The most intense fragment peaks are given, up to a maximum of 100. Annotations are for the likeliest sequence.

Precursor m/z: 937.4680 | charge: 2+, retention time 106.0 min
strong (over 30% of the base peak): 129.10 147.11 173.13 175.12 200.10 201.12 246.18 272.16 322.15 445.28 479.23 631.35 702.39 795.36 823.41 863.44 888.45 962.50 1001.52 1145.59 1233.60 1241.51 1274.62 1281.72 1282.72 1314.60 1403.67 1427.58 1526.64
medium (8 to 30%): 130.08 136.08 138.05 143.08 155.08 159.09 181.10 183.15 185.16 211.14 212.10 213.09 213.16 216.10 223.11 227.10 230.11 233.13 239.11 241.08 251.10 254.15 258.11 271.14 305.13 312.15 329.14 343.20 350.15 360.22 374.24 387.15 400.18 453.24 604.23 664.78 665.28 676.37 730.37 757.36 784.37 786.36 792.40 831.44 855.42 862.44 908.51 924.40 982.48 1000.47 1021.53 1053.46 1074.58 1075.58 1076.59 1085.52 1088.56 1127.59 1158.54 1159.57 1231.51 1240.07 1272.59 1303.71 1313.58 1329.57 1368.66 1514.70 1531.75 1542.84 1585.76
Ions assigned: y1 = 147.11, y2 = 246.18, y3 = 374.24, y4 = 445.28, y5 = 631.35, y6 = 702.39, y7 = 831.44, y8 = 888.45, y9 = 1001.52, y10 = 1088.56, y11 = 1145.59, y12 = 1274.62, y13 = 1403.67, y14 = 1531.75, b2 = 201.12, b3 = 272.16, b4 = 343.20, b8 = 786.36, y1-H2O = 129.10, y1-NH3 = 130.08, y11-H2O = 1127.59, y14-NH3 = 1514.70, y14-H2O(2+) = 757.36, y15-NH3 = 1585.76, b3-H2O = 254.15, b5-H2O = 453.24, a2 = 173.13, internal AA = 143.08, internal AQ = 200.10, internal QE-CO = 230.11, internal QE = 258.11, internal AAQ = 271.14, internal AQE = 329.14, internal QEE = 387.15, internal AAQE = 400.18, Imm-W = 159.09
Candidates:
#1 SLAAQEEGSLGEAWAQVK (prob. 0.99)
Molecular formula: C81H128N22O29
Monoisotopic mass: 1872.9218 Da
Matched intensity: 49%
Bonds covered: 16 of 17
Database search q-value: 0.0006
Protein's organism: Mus musculus
Measured neutral mass: 1872.921 Da
Specificity: one end was not made by the enzyme
Order not fixed by the main ion series: S1-L2

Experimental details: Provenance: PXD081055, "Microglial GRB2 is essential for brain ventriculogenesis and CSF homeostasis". The sample was prepared from Mus musculus. Proteolysis: trypsin. Acquisition: HCD on Q Exactive Plus.